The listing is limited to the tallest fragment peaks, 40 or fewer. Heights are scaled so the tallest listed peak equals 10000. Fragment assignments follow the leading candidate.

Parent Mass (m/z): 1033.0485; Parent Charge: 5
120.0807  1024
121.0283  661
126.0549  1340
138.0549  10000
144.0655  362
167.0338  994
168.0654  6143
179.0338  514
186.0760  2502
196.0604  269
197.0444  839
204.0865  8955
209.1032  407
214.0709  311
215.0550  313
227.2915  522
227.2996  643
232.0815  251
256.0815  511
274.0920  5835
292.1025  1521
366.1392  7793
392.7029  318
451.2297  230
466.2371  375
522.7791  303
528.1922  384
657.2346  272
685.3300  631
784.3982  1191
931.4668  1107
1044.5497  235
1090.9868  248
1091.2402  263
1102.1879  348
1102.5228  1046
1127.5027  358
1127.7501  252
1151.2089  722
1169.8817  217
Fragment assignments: 209.1032 [b2], 451.2297 [b4], 685.3300 [b6], 784.3982 [b7], 392.7029 [b7^2], 931.4668 [b8], 466.2371 [b8^2], 1044.5497 [b9], 522.7791 [b9^2], 138.0549 [HexNAc fragment], 144.0655 [HexNAc fragment], 168.0654 [HexNAc-2H2O], 186.0760 [HexNAc-H2O], 204.0865 [HexNAc], 274.0920 [NeuAc-H2O], 292.1025 [NeuAc], 366.1392 [HexHexNAc], 528.1922 [Hex2HexNAc], 657.2346 [HexHexNAcNeuAc], 1102.1879 [Y1^3], 1169.8817 [Y2^3], 120.0807 [Imm-F], 1102.5228 [Y1^3 isotope]
Rank 1: HAELSFVFLTDGVTGN(+2059.73)DSLHESAHSM(+15.99)RK, 90%
Formula: C212H334N44O102S; Mass error: +0.8 ppm; Share of listed intensity explained: 85%; Bond coverage: 6 of 27; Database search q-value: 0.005; Taxon: Homo sapiens; Measured neutral mass: 5160.206 Da; Residues the ladder does not order: H1-A2, E3-L4, S5-F6, T10-K28

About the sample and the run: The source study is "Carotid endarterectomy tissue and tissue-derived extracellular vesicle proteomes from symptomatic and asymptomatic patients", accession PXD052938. Taxon: Homo sapiens. The proteins underwent trypsin digestion. Which instrument and fragmentation? Orbitrap Exploris 480 and HCD.